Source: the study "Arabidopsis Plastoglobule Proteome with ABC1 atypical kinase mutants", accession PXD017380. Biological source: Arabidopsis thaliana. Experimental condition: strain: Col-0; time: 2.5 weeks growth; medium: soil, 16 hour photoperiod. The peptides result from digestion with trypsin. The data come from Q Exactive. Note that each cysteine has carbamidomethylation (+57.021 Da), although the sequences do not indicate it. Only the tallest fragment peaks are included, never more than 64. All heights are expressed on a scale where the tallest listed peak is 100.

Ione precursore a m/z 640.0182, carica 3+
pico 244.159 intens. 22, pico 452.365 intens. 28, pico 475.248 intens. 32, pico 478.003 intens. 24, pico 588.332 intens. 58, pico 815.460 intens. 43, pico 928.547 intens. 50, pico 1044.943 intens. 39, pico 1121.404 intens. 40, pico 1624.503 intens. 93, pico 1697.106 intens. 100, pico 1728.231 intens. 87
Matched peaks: y4+ at 475.248, y5+ at 588.332, y7+ at 815.460, y8+ at 928.547
Putative peptide: AGLFGTTAGDVLQVIDVNK (60%)
Observed mass: 1917.033 Da